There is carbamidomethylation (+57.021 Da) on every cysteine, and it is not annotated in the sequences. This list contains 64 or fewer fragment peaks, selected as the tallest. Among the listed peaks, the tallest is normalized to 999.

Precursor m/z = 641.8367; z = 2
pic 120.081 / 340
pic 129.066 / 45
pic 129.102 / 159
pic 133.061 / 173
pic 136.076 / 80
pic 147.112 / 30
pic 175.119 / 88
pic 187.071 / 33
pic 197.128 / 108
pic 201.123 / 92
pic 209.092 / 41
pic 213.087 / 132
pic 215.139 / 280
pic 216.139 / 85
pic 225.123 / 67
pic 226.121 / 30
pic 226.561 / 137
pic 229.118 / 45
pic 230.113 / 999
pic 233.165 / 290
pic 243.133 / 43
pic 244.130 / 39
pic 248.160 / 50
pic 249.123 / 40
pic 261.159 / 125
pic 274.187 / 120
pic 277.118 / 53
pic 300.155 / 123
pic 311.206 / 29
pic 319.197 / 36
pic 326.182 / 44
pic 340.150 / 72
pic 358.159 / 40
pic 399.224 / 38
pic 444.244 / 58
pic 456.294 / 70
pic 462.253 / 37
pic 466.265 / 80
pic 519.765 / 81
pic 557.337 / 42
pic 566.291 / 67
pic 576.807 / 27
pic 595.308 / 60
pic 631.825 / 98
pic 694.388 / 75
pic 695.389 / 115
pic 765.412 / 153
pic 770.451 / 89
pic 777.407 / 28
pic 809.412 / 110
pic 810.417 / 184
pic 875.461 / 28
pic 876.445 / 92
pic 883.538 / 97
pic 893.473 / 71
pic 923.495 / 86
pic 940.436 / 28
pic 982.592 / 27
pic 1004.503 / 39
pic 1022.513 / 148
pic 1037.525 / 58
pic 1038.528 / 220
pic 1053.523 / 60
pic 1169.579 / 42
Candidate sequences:
- LFEQGLEFATK (confident)
Modifications: none
Elemental formula: C60H91N13O18
Monoisotopic mass: 1281.6605 Da
Bonds covered: 9 of 10
From protein: Isoaspartyl dipeptidase (Ferpe_1634, H9UDV0)
Location: 230-240
Species: Fervidobacterium pennivorans
Matched peaks: 120.081 Imm-F, 129.102 y1-18, 147.112 y1, 233.165 a2, 248.160 y2, 261.159 b2, 300.155 internal-GLE, 319.197 y3, 466.265 y4, 595.308 y5, 765.412 y7, 875.461 y8-18, 876.445 y8-17, 893.473 y8, 1004.503 y9-18, 1022.513 y9, 1169.579 y10

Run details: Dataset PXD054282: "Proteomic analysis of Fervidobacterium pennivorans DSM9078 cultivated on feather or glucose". Organism of origin: Fervidobacterium pennivorans DSM 9078. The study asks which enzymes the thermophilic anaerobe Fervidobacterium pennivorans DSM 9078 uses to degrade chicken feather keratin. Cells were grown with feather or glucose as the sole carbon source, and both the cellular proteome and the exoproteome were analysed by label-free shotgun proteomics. Recorded for this sample: strain: DSM 9078; genome: CP003260. Protein digestion was performed with trypsin. Data acquired on Orbitrap Exploris 480.